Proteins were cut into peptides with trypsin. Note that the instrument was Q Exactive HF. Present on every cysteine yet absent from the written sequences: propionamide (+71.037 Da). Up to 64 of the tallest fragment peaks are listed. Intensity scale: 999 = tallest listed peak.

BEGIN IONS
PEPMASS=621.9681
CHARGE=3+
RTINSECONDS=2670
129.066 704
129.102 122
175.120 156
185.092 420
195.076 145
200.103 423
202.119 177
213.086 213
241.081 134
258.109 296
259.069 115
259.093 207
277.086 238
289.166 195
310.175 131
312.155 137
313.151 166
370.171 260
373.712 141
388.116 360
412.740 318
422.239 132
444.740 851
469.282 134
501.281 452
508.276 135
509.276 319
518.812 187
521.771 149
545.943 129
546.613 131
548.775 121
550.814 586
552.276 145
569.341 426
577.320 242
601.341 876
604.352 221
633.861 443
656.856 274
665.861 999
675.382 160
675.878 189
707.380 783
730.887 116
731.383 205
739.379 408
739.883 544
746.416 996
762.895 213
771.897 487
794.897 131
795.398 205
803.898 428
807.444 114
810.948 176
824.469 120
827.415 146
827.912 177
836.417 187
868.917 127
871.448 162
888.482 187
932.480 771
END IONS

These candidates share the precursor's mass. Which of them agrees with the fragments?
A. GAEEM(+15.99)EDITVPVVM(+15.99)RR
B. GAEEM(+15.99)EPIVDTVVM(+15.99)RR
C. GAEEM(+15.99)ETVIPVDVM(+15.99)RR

Which one? C, GAEEM(+15.99)ETVIPVDVM(+15.99)RR. How many b and y ions does each candidate match? 9 for A, 9 for B and 13 for C.

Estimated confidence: 99%
Assigned peaks: 665.861: y11²⁺ | 601.341: y10²⁺ | 444.740: y7²⁺ | 707.380: y12-CH4SO²⁺ | 129.066: b2 | 550.814: y9²⁺ | 739.883: y12²⁺ iso1 | 771.897: y13-CH4SO²⁺ | 501.281: y8²⁺ | 633.861: y11-CH4SO²⁺ | 803.898: y13²⁺ | 569.341: y10-CH4SO²⁺ | 739.379: y12²⁺ | 412.740: y7-CH4SO²⁺ | 258.109: b3 | 656.856: y11-H2O²⁺ | 577.320: y4 | 795.398: y13-NH3²⁺ | 289.166: y4²⁺ | 888.482: y7 | 871.448: y7-NH3 | 175.120: y1 | 312.155: int. PVD | 469.282: y8-CH4SO²⁺ | 794.897: y13-H2O²⁺ | 824.469: y7-CH4SO